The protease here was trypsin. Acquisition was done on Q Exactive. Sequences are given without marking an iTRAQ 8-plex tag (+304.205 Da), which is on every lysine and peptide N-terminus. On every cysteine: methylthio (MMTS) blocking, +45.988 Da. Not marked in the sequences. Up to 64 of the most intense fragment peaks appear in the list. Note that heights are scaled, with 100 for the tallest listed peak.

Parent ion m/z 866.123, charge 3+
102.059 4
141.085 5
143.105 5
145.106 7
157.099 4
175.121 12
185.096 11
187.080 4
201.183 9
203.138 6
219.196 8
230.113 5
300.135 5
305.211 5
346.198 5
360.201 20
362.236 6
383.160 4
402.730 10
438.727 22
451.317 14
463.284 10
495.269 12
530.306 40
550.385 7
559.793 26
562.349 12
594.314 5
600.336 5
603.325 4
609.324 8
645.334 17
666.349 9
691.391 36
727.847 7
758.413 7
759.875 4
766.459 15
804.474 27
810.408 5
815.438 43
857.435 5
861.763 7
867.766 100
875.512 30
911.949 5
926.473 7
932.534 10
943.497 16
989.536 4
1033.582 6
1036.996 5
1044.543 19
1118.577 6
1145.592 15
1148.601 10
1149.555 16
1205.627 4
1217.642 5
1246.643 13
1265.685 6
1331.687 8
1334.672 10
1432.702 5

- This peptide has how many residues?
  Residues: 18.

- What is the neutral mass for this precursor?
  Result 2595.347 Da; calc: (m/z − 1.00728) × 3.

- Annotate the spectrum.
  y1+ +K = 451.317, y2+ +V = 550.385, y4+ +SE = 766.459, y9+ = 1265.685, b1+ +G = 362.236, b2+ +T = 463.284, b3+ +H = 600.336, b5++ +FE = 438.727, b6+ +I = 989.536, b6++ = 495.269, b7+ +E = 1118.577, b7++ = 559.793, b8+ +V = 1217.642, b8++ = 609.324, b9+ +N = 1331.687, b9++ = 666.349, tag ion = 305.211

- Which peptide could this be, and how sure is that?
    GTHFEIEVNPSDTVSEVK (0.90)

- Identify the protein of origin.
  Ubiquitin receptor RAD23 (Lalb_Chr17g0342101, A0A6A4NU05, Lupinus albus), residues 11 to 28; it is shared, with other genes numbering 1.

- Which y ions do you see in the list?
  y1, y2, y4 and y9.

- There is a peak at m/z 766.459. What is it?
  You are looking at y4+ at m/z 766.459, which corresponds to the last 4 residues (SEVK), charge 1+.

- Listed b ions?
  b1, b2, b3, b5, b6, b7, b8 and b9.